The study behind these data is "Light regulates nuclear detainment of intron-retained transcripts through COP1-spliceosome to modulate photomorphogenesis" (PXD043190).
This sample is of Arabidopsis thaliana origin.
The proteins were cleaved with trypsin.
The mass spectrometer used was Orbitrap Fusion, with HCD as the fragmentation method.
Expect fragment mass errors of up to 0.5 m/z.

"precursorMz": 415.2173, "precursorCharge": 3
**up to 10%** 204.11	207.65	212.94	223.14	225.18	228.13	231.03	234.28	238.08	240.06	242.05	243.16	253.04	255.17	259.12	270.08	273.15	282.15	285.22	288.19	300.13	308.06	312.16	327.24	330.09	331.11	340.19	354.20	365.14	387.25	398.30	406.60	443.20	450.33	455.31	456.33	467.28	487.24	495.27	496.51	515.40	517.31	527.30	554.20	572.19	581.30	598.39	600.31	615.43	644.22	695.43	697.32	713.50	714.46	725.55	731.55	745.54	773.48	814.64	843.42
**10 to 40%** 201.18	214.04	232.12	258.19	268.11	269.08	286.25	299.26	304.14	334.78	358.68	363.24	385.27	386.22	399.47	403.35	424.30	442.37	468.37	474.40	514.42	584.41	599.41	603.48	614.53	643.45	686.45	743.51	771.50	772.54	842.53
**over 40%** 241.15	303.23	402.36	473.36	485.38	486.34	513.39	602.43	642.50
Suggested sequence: TRPSAEEAVQR (0.99)
Elemental formula: C50H86N18O19
Mass error: -1.3 ppm
Matched intensity: 38%
Bond coverage: 7 of 10
Neutral mass: 1242.630 Da
Stretches of unproven order: T1-R2, P3-S4, Q10-R11
Annotation: 473.36 [y4], 513.39 [b5], 303.23 [y2], 402.36 [y3], 642.50 [b6], 602.43 [y5], 286.25 [y2-NH3], 771.50 [b7], 258.19 [b2], 442.37 [b4], 474.40 [y4 iso1], 424.30 [b4-H2O], 514.42 [b5 iso1], 385.27 [y3-NH3], 403.35 [y3 iso1], 842.53 [b8], 731.55 [y6], 456.33 [y4-NH3], 443.20 [b4 iso1], 843.42 [b8 iso1], 285.22 [y2-H2O]